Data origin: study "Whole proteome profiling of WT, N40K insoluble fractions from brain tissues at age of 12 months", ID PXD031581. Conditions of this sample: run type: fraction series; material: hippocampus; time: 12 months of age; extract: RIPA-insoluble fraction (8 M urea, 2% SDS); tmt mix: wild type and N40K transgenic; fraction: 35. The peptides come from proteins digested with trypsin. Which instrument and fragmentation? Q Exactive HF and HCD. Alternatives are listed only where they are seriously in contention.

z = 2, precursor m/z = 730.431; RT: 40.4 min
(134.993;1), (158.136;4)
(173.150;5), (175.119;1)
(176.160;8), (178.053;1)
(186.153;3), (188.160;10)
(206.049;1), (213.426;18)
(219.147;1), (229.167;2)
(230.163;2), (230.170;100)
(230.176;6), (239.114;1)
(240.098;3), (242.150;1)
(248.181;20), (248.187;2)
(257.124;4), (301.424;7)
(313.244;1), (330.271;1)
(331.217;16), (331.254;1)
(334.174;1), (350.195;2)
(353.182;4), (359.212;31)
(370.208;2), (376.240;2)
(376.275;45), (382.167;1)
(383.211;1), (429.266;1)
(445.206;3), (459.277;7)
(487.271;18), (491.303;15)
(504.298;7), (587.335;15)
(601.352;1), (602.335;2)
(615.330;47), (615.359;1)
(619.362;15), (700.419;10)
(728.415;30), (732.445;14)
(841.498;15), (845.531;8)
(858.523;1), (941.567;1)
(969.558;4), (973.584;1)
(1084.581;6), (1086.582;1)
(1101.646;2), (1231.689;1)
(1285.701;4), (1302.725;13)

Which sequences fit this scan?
{"[TMT6plex]-EQQLLQDK[TMT6plex]": "confident"}

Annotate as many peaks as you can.
230.170	intact tag
242.150	int. QL
257.124	int. QQ
331.217	a1
359.212	b1
370.208	int. QQL
376.275	y1
459.277	a2
487.271	b2
491.303	y2
587.335	a3
601.352	y3-H2O
602.335	y3-NH3
615.330	b3
619.362	y3
700.419	a4
728.415	b4
732.445	y4
841.498	b5
845.531	y5
941.567	a6
969.558	b6
973.584	y6
1084.581	b7
1101.646	y7

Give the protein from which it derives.
Arginine/serine-rich protein PNISR (Pnisr, A2AJT4), residues 432 to 439.

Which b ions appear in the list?
b1, b2, b3, b4, b5, b6 and b7.

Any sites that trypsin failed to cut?
None present.

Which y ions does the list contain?
y1, y2, y3, y4, y5, y6 and y7.